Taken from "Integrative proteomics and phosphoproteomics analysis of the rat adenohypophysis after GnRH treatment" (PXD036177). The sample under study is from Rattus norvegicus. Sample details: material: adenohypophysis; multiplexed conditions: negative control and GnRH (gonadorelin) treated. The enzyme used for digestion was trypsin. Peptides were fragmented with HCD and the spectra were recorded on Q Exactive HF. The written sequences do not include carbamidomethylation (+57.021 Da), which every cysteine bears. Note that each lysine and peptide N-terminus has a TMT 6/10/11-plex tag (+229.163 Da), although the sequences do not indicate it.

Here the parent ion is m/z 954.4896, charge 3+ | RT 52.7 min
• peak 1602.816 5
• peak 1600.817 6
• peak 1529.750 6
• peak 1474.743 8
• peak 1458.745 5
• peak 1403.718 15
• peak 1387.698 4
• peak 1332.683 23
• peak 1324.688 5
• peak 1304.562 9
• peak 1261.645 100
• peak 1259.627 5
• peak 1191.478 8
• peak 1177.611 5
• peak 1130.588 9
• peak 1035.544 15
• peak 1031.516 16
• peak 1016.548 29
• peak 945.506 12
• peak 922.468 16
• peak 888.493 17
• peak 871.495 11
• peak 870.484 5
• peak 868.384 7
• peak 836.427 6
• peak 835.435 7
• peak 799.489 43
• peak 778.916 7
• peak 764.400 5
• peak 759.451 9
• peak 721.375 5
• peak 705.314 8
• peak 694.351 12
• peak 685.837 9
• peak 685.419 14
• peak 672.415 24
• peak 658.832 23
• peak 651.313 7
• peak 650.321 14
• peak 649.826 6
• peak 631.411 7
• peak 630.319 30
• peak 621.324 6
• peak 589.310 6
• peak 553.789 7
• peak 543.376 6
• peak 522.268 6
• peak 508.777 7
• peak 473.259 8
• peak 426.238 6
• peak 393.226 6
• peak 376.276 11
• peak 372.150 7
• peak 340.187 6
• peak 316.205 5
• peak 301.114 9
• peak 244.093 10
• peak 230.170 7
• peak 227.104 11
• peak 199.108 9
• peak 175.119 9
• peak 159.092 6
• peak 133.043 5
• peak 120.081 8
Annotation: 175.119 y1 +R, 393.226 y3 +AF, 522.268 y4 +E, 651.313 y5 +E, 764.400 y6 +L, 835.435 y7 +A, 922.468 y8 +S, 1035.544 y9 +L, 1261.645 y11 +PE, 1332.683 y12 +A, 1403.718 y13 +A, 1474.743 y14 +A, 1602.816 y16 +GA, 543.376 b3 +LSL, 672.415 b4 +E, 759.451 b5 +S, 888.493 b6 +E, 945.506 b7 +G, 1016.548 b8 +A, 1130.588 b9 +N, 1259.627 b10 +E, 1387.698 b12 +GA, 1458.745 b13 +A, 1529.750 b14 +A, 1600.817 b15 +A, 870.484 b6-18, 199.108 int(PE-28), 227.104 int(PE), 244.093 int(NE), 301.114 int(NEG), 340.187 int(PEL), 372.150 int(EGAN), 120.081 imm F, 230.170 cleaved tag
Shortlist:
1) LSLESEGANEGAAAAPELSALEEAFR (99%)
Formula: C120[13C]4H198N31[15N]O45
Calculated mass: 2860.4293 Da
Share of listed intensity explained: 58%
Bond coverage: 20 of 25
Order taken from the database: L1-L3, G11-A12, P16-E17, A24-F25